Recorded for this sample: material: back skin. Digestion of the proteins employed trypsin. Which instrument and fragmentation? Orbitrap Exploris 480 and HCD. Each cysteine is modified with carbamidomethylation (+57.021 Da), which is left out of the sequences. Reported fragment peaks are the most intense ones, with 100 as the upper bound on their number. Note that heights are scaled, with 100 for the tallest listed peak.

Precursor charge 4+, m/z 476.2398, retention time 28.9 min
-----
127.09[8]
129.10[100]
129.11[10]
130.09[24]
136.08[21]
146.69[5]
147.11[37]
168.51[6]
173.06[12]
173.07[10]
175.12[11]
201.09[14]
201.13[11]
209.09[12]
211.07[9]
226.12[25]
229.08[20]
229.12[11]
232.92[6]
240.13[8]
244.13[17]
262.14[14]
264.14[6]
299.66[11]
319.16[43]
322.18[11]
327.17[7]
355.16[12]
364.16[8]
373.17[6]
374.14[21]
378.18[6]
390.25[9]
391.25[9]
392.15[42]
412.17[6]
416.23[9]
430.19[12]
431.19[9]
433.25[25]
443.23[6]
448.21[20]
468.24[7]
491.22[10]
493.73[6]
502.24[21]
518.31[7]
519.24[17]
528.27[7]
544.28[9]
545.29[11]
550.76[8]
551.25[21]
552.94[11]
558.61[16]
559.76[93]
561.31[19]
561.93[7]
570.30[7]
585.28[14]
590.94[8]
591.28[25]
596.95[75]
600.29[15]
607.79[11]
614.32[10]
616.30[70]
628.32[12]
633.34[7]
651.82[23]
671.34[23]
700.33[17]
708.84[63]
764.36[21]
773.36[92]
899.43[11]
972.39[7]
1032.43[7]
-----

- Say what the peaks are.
  147.11: y1
262.14: y2
319.16: y3
448.21: y4
519.24: y5
502.24: y9++
559.76: y10++
616.30: y11++
651.82: y12++
708.84: y13++
773.36: y14++
558.61: y15+++
596.95: y16+++
229.12: b2
600.29: b5
671.34: b6
528.27: b9++
628.32: b11++
129.10: y1-H2O
130.09: y1-NH3
244.13: y2-H2O
430.19: y4-H2O
493.73: y9-NH3++
550.76: y10-H2O++
551.25: y10-NH3++
607.79: y11-NH3++
700.33: y13-NH3++
764.36: y14-H2O++
468.24: b4-H2O
327.17: b6-H2O++
201.13: a2
173.06: internal-GD
201.09: internal-AE
355.16: internal-DKE-H2O
373.17: internal-DKE
443.23: internal-KENA
129.11: imm R

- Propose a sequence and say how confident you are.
  1. LDKENAIDRAEQAEGDK, probability 0.99

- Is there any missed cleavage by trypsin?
  It contains 2, located after K3 and R9.

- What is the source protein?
  Tropomyosin beta chain isoform X1 (TPM2, A0ABM5FUY5, Pogona vitticeps), residues 13 to 29.

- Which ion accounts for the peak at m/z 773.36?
  The m/z 773.36 peak is y14++, meaning the last 14 residues (ENAIDRAEQAEGDK), charge 2+.

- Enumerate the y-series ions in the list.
  y1, y2, y3, y4, y5, y9, y10, y11, y12, y13, y14, y15 and y16.